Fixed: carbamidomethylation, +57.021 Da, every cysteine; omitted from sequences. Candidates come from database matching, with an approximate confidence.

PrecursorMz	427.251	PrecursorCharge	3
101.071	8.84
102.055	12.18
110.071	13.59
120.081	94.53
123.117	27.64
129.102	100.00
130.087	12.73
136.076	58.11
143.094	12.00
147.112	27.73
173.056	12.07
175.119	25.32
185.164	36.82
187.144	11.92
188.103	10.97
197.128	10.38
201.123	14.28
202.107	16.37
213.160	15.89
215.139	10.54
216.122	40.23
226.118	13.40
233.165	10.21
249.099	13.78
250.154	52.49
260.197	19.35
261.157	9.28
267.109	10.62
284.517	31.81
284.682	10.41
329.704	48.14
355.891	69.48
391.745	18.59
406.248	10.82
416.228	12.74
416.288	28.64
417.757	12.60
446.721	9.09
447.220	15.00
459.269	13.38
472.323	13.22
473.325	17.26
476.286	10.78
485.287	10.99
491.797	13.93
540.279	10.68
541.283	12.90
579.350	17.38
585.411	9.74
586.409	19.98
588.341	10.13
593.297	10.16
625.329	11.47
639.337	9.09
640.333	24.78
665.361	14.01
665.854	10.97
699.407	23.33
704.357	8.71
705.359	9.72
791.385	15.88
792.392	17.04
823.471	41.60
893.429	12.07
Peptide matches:
#1 NTLKPFYGVLK - confident, 99%
Formula: C62H98N14O15; Monoisotopic mass: 1278.7336 Da; Share of listed intensity explained: 32%; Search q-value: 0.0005; Order not fixed by the main ion series: N1-L3, P5-F6, G8-V9
Assignments: {"120.081": "imm F", "129.102": "y1-H2O", "130.087": "y1-NH3", "136.076": "imm Y", "147.112": "y1", "188.103": "a2", "260.197": "y2", "416.288": "y4", "476.286": "y8 2+", "579.350": "y5", "823.471": "y7"}

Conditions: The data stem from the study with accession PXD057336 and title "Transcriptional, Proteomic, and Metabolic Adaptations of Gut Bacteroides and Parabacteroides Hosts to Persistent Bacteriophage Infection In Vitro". The peptides result from digestion with trypsin. How were the spectra acquired? On Orbitrap Exploris 480, using HCD.